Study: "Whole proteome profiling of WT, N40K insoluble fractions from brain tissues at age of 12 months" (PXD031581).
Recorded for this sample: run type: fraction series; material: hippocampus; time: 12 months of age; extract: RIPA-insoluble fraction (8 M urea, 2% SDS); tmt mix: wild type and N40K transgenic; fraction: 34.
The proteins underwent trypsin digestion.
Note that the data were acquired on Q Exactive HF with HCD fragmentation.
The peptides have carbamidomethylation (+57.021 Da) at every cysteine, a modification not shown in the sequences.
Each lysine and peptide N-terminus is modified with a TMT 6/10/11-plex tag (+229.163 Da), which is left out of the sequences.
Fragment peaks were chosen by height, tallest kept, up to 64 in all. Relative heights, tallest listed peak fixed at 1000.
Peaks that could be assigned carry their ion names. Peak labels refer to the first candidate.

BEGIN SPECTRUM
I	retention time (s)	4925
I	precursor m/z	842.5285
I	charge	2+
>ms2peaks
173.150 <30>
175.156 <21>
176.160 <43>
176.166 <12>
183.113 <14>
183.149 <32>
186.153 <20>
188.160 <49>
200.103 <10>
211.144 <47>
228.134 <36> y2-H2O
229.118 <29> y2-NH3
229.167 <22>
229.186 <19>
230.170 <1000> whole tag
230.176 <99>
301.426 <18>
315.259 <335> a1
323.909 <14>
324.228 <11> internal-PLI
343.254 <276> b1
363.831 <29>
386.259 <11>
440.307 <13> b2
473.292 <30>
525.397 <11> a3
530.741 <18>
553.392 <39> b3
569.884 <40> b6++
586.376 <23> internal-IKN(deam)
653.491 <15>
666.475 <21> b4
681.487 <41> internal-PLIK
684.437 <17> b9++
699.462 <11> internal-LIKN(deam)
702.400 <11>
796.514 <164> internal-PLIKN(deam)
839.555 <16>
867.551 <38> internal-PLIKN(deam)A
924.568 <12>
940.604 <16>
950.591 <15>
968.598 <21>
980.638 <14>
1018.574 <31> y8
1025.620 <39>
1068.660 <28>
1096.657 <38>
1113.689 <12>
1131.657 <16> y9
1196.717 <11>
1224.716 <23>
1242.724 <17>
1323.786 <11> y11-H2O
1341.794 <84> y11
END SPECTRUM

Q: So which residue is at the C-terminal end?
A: Valine, symbol V.

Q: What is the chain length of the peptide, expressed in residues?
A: Residues: 12.

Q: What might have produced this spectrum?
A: IPLIKN(deam)ATGAQV, probability 99%

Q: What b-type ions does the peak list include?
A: b1, b2, b3, b4, b6 and b9.